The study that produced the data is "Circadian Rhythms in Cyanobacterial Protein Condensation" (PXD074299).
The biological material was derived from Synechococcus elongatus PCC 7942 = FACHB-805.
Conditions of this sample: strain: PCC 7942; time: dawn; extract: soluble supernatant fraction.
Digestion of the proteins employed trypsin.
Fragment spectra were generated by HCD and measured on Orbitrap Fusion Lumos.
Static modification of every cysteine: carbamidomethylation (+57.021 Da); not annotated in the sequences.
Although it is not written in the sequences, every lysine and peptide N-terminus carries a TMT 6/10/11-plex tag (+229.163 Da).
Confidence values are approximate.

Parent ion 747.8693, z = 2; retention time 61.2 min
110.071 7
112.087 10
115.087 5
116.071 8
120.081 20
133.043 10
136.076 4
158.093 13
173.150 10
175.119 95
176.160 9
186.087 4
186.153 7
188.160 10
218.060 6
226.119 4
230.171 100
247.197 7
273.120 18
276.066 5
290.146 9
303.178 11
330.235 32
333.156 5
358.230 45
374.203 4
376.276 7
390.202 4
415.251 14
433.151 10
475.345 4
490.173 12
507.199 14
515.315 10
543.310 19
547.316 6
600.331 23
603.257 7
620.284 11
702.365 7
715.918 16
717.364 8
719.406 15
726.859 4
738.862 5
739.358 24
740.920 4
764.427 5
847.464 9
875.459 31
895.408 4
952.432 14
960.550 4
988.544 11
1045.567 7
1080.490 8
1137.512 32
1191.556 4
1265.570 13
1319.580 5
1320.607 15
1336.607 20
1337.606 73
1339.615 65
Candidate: QGQGFQLGCDR
Conf.: 0.99
Alternatives: nothing close
Elemental formula: C59[13C]4H100N19[15N]O20S; Protein match: 4-diphosphocytidyl-2-C-methyl-D-erythritol kinase (ispE, Q31RH7); Position in protein: 48-58; Organism: Synechococcus elongatus; Observed mass: 1493.724 Da; Stretches of unproven order: F5-Q6
Peak labels:
intact tag: 230.171
y(1): 175.119
b(1): 358.230
y(10): 1137.512
a(1): 330.235
b(6): 875.459
precursor-NH3^2: 739.358
b(4): 600.331
Imm-F: 120.081
b(3): 543.310
y(2)-NH3: 273.120
y(8): 952.432
y(4): 507.199
b(2): 415.251
y(1)-NH3: 158.093
y(4)-NH3: 490.173
b(7): 988.544
y(5): 620.284
Imm-R-NH3: 112.087
Imm-C(cam): 133.043
y(3)-NH3: 433.151
a(3): 515.315
y(2): 290.146
a(6): 847.464
y(9): 1080.490
y(5)-NH3: 603.257
b(8): 1045.567
internal-GC: 218.060
internal-QGF: 333.156
precursor-H2O^2: 738.862
internal-CD: 276.066
y(7): 895.408
a(7): 960.550
internal-GQ: 186.087